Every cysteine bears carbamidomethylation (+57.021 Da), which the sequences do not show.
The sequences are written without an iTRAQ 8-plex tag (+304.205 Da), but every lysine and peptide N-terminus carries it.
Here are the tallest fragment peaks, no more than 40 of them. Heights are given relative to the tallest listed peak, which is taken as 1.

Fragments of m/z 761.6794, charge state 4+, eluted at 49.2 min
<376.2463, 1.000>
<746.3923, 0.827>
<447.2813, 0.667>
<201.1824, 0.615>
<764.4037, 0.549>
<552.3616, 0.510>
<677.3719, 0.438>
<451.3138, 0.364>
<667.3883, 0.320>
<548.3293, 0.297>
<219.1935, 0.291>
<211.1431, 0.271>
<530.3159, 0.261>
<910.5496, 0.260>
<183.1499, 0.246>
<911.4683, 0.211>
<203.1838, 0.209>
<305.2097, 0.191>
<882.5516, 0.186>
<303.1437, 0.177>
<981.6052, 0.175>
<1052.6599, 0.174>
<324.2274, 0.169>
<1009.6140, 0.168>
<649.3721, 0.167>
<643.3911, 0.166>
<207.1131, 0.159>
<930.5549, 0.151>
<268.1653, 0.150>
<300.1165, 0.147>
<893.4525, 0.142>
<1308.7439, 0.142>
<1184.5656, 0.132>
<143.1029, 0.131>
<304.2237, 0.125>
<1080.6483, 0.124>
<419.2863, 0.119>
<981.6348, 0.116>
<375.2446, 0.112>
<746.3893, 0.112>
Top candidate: AATESFASDPILYRPVAVALDTK
Assignment confidence: 0.90
Molecular formula: C124[13C]14H223N33[15N]2O41
Calculated mass: 3042.6851 Da
Mass error: +1.1 ppm
Bond coverage: 10 of 22
Observed mass: 3042.688 Da
Residues the ladder does not order: A7-D9, P10-L20
Identified fragments:
<376.2463, 1.000> "b1"
<746.3923, 0.827> "b5-H2O"
<447.2813, 0.667> "b2"
<201.1824, 0.615> "none"
<764.4037, 0.549> "b5"
<552.3616, 0.510> "y2"
<677.3719, 0.438> "b4"
<451.3138, 0.364> "y1"
<667.3883, 0.320> "y3"
<548.3293, 0.297> "b3"
<219.1935, 0.291> "none"
<211.1431, 0.271> "PI internal"
<530.3159, 0.261> "b3-H2O"
<910.5496, 0.260> "none"
<183.1499, 0.246> "none"
<911.4683, 0.211> "b6"
<203.1838, 0.209> "none"
<305.2097, 0.191> "cleaved tag"
<882.5516, 0.186> "none"
<303.1437, 0.177> "none"
<981.6052, 0.175> "none"
<1052.6599, 0.174> "none"
<324.2274, 0.169> "PIL internal"
<1009.6140, 0.168> "none"
<649.3721, 0.167> "y3-H2O"
<643.3911, 0.166> "PILYR internal"
<207.1131, 0.159> "none"
<930.5549, 0.151> "y14(2+)"
<268.1653, 0.150> "PVA internal"
<300.1165, 0.147> "SDP internal"
<893.4525, 0.142> "b6-H2O"
<1308.7439, 0.142> "none"
<1184.5656, 0.132> "b9"
<143.1029, 0.131> "none"
<304.2237, 0.125> "none"
<1080.6483, 0.124> "none"
<419.2863, 0.119> "a2"
<981.6348, 0.116> "none"
<375.2446, 0.112> "none"
<746.3893, 0.112> "none"

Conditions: The sample material stems from Rattus norvegicus. Sample details: strain: Sprague-Dawley; material: whole brain tissue; time: 24 h after surgery; mixed groups: cecal ligation and puncture sepsis and sham surgery. Proteolytic enzyme: trypsin. Instrument | TripleTOF 5600.